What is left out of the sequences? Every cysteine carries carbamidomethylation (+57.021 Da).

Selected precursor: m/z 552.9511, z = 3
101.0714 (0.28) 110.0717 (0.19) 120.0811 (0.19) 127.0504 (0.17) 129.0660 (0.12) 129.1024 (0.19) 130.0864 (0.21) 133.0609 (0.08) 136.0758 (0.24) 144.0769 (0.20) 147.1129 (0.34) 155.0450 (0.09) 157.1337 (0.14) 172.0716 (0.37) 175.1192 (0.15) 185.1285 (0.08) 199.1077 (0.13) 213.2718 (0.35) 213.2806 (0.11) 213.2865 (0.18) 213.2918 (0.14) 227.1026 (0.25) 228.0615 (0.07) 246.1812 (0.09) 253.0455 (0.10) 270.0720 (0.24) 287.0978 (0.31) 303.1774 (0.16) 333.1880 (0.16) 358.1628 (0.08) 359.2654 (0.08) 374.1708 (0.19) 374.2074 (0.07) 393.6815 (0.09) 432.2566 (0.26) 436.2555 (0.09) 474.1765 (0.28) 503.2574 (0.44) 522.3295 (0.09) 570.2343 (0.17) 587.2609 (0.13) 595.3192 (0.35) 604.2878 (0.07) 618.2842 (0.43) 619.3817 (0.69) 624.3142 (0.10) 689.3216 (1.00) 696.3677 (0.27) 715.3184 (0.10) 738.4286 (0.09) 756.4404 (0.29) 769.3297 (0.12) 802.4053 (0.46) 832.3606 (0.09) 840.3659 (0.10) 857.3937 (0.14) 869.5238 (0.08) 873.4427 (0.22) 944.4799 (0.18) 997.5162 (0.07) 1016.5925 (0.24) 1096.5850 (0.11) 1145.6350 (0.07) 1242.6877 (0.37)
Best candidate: NGDQPEFIHPYIVK
Match probability: 50%
Other contenders: NGDQPEFIHPYLVK (confidence 50%)
The sequence fits with Ile and with Leu.
Annotation for the first candidate:
101.0714 (0.28)[immonium Q] 110.0717 (0.19)[immonium H] 120.0811 (0.19)[immonium F] 127.0504 (0.17)[none] 129.0660 (0.12)[none] 129.1024 (0.19)[y1-H2O+] 130.0864 (0.21)[y1-NH3+] 133.0609 (0.08)[none] 136.0758 (0.24)[immonium Y] 144.0769 (0.20)[a2+] 147.1129 (0.34)[y1+] 155.0450 (0.09)[b2-NH3+] 157.1337 (0.14)[none] 172.0716 (0.37)[b2+] 175.1192 (0.15)[none] 185.1285 (0.08)[none] 199.1077 (0.13)[none] 213.2718 (0.35)[none] 213.2806 (0.11)[none] 213.2865 (0.18)[none] 213.2918 (0.14)[none] 227.1026 (0.25)[none] 228.0615 (0.07)[none] 246.1812 (0.09)[y2+] 253.0455 (0.10)[none] 270.0720 (0.24)[b3-NH3+] 287.0978 (0.31)[b3+] 303.1774 (0.16)[none] 333.1880 (0.16)[none] 358.1628 (0.08)[none] 359.2654 (0.08)[y3+] 374.1708 (0.19)[int(PEF)] 374.2074 (0.07)[int(PYI)] 393.6815 (0.09)[none] 432.2566 (0.26)[none] 436.2555 (0.09)[none] 474.1765 (0.28)[none] 503.2574 (0.44)[none] 522.3295 (0.09)[y4+] 570.2343 (0.17)[none] 587.2609 (0.13)[none] 595.3192 (0.35)[none] 604.2878 (0.07)[none] 618.2842 (0.43)[none] 619.3817 (0.69)[y5+] 624.3142 (0.10)[int(PEFIH)] 689.3216 (1.00)[none] 696.3677 (0.27)[none] 715.3184 (0.10)[none] 738.4286 (0.09)[none] 756.4404 (0.29)[y6+] 769.3297 (0.12)[none] 802.4053 (0.46)[none] 832.3606 (0.09)[none] 840.3659 (0.10)[none] 857.3937 (0.14)[none] 869.5238 (0.08)[y7+] 873.4427 (0.22)[none] 944.4799 (0.18)[none] 997.5162 (0.07)[none] 1016.5925 (0.24)[y8+] 1096.5850 (0.11)[none] 1145.6350 (0.07)[y9+] 1242.6877 (0.37)[y10+]

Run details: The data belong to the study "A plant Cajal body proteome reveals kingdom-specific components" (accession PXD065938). Sample source (organism): Nicotiana benthamiana. The sample: material: leaf; extract: streptavidin-enriched biotinylated proteins; treatment: biotin labelling; method: Q Exactive HF, top7; pooled peak list. Peptides were produced with trypsin as the protease. Charge deconvolution was applied to those fragments whose charge was readable.